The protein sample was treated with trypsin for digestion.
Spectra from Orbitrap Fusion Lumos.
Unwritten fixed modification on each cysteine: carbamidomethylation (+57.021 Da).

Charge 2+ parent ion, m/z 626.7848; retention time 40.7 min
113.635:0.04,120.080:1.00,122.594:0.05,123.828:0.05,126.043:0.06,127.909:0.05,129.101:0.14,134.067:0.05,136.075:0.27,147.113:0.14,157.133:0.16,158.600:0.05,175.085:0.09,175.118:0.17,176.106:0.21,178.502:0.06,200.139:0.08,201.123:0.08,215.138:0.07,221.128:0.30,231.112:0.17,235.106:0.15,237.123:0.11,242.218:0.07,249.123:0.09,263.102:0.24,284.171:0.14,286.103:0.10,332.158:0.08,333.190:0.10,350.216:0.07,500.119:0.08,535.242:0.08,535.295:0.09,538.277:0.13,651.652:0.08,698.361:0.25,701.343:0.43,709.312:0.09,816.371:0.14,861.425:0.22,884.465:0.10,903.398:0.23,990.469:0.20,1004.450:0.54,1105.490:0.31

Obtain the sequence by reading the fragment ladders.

Neutral precursor mass: 1251.555 Da, from m/z 626.7848 at charge 2+.

y series | from C-terminus | start H2O + H+ (19.018):
y1 175.118: +156.100 = R
y ion 535.295: +360.177 = an open gap
y ion 698.361: +163.066 = Y
y ion 861.425: +163.064 = Y
y ion 990.469: +129.044 = E
y ion 1105.490: +115.021 = D
From the end of the y ladder to the whole peptide (MH+): 147.07 = F

Together the steps give FDEYY(360.177 Da)R, with each open stretch written as its mass.

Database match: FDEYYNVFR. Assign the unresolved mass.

Gap 360.177 -> NVF (360.180)
The peptide's calculated mass is 1251.556 Da.

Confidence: 0.99
Peak annotations: 120.080 (Imm-F); 136.075 (Imm-Y); 175.118 (y1); 235.106 (a2); 263.102 (b2); 535.295 (y4); 698.361 (y5); 861.425 (y6); 990.469 (y7); 1105.490 (y8)